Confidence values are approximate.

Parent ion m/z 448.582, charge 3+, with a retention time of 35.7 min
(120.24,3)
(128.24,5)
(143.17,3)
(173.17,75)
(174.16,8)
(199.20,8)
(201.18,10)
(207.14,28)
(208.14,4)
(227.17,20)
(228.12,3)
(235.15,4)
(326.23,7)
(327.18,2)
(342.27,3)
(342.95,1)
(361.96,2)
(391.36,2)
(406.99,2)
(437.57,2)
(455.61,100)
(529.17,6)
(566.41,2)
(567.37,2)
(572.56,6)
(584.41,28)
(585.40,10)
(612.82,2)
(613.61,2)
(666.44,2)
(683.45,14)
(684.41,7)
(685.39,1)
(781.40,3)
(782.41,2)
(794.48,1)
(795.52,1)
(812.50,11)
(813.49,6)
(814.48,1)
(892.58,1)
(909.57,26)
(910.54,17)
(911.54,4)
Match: SISFPEVPRSPK, secure
Modified residues: none
Molecular formula: C61H98N16O18
Monoisotopic mass: 1342.7245 Da
Matched intensity: 76%
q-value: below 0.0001
Source protein: Supervillin (Svil, Q8K4L3)
Order taken from the database: S1-I2, S3-F4, P8-K12
Peak labels: {"120.24": "F immonium", "173.17": "a2", "201.18": "b2", "227.17": "y2-NH3", "342.27": "y6^2", "455.61": "y8^2", "567.37": "y5-NH3", "572.56": "y10^2", "584.41": "y5", "585.40": "y5 M+1", "666.44": "y6-NH3", "683.45": "y6", "684.41": "y6 M+1", "812.50": "y7", "813.49": "y7 M+1", "909.57": "y8", "910.54": "y8 M+1"}

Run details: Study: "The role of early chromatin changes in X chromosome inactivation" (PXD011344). Sample organism: Mus musculus. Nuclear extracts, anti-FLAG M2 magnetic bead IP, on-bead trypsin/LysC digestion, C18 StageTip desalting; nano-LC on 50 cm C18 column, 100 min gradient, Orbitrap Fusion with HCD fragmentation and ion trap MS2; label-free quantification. Conditions of this sample: strain: TX1072 female embryonic stem cell line or derived clone; material: embryonic stem cell nuclear extract; extract: anti-FLAG immunoprecipitation, on-bead digest. The digest was prepared with trypsin. MS/MS on Orbitrap Fusion, fragmentation by HCD. Fragment masses are of low resolution, good to about 0.5 m/z.